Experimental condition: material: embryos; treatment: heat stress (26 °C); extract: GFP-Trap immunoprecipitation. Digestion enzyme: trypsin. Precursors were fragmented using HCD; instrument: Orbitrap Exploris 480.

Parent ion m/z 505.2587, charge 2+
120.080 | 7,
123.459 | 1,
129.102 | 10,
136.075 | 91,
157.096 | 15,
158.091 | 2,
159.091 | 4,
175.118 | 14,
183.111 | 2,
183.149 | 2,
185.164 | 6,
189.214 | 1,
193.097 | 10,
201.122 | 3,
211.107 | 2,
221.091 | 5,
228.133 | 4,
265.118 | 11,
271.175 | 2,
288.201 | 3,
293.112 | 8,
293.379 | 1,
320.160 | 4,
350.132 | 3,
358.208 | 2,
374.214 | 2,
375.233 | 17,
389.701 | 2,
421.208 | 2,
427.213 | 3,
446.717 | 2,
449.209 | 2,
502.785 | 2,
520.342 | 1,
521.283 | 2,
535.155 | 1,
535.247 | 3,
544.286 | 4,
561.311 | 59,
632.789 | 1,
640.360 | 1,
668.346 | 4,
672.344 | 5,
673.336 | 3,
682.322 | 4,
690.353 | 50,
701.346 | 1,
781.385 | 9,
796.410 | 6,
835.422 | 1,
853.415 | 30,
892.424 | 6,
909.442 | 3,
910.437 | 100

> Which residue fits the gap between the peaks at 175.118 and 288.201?
Peak-to-peak difference 113.083; matches leucine or isoleucine (L/I), residue mass 113.084.

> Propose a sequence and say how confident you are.
VGYEWSLR
Confidence: 99%
Alternatives: none

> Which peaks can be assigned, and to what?
175.12 (y1) | 288.20 (y2) | 375.23 (y3) | 561.31 (y4) | 690.35 (y5) | 853.42 (y6) | 427.21 (y6^2) | 910.44 (y7) | 157.10 (b2) | 320.16 (b3) | 158.09 (y1-NH3) | 271.18 (y2-NH3) | 358.21 (y3-NH3) | 544.29 (y4-NH3) | 672.34 (y5-H2O) | 892.42 (y7-H2O) | 446.72 (y7-H2O^2) | 129.10 (a2) | 183.11 (int(SL-H2O)) | 193.10 (int(GY-CO)) | 201.12 (int(SL)) | 221.09 (int(GY)) | 265.12 (int(YE-CO)) | 293.11 (int(YE)) | 350.13 (int(GYE)) | 136.08 (imm(Y)) | 159.09 (imm(W))

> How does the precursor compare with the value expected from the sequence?
The theoretical m/z is 505.2587, which gives an error of 0.0 ppm.

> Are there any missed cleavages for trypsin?
Count: 0.